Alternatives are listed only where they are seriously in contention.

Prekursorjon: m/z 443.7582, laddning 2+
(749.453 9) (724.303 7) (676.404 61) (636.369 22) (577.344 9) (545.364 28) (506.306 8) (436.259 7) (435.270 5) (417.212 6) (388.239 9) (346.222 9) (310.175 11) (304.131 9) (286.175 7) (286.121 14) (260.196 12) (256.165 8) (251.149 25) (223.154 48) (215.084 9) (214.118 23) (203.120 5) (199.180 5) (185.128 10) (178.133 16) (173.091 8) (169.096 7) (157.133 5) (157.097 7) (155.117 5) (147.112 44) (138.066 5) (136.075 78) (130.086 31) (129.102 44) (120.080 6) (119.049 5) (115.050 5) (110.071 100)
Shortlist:
- HILAAAYK [secure]
Calculated mass: 885.5072 Da
Share of listed intensity explained: 67%
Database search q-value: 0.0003
Protein match: SWI/SNF complex subunit SMARCC2 (SMARCC2, Q8TAQ2)
Location: 92-99
Organism: Homo sapiens
Measured neutral mass: 885.502 Da
Fragment ions:
ion	m/z
imm H	110.071
y1-H2O	129.102
y1-NH3	130.086
imm Y	136.075
y1	147.112
internal-LA-CO	157.133
internal-LA	185.128
internal-AAA	214.118
a2	223.154
b2	251.149
internal-LAA	256.165
y2	310.175
b3-H2O	346.222
b4	435.270
b5	506.306
b6	577.344
y6	636.369
y7	749.453

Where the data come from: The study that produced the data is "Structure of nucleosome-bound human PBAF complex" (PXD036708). Sample from Homo sapiens. Sample details: strain: Expi293F; material: purified recombinant PBAF complex bound to acetylated nucleosome; treatment: DSS cross-linking with ADP-BeF3. Enzymatic digestion was performed using trypsin. The instrument in this experiment was Q Exactive; ions were fragmented by HCD.